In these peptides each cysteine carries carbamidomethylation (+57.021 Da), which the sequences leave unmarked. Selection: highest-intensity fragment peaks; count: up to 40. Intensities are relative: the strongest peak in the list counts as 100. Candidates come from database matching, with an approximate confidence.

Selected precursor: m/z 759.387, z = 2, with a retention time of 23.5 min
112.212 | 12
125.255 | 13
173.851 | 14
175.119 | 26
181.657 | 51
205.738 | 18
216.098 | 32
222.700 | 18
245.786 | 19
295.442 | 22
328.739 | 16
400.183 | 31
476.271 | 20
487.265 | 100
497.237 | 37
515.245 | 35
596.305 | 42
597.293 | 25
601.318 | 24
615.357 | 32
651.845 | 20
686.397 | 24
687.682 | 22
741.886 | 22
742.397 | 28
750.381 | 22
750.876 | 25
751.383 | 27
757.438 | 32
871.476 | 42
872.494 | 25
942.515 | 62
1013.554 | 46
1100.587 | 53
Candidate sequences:
  TNTTSAANAAKPSGAR	near certain, 99%
Elemental formula: C60H104N22O24
Matched intensity: 58%
Measured neutral mass: 1516.759 Da
Ions assigned:
112.212 | 12 <?>
125.255 | 13 <?>
173.851 | 14 <?>
175.119 | 26 <y1>
181.657 | 51 <?>
205.738 | 18 <?>
216.098 | 32 <b2>
222.700 | 18 <?>
245.786 | 19 <?>
295.442 | 22 <?>
328.739 | 16 <?>
400.183 | 31 <b4-H2O>
476.271 | 20 <?>
487.265 | 100 <y5>
497.237 | 37 <?>
515.245 | 35 <?>
596.305 | 42 <?>
597.293 | 25 <?>
601.318 | 24 <y13^2>
615.357 | 32 <y6>
651.845 | 20 <y14^2>
686.397 | 24 <y7>
687.682 | 22 <?>
741.886 | 22 <?>
742.397 | 28 <?>
750.381 | 22 <precursor-H2O^2>
750.876 | 25 <precursor-NH3^2>
751.383 | 27 <precursor-NH3^2 iso1>
757.438 | 32 <y8>
871.476 | 42 <y9>
872.494 | 25 <?>
942.515 | 62 <y10>
1013.554 | 46 <y11>
1100.587 | 53 <y12>

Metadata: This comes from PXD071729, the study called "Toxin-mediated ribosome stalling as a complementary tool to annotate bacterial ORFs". Sample source (organism): Mycobacterium tuberculosis H37Rv. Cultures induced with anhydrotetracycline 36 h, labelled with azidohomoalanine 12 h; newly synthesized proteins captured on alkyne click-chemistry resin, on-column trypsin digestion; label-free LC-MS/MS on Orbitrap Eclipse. Digestion enzyme: trypsin. The mass spectrometer was Orbitrap Eclipse.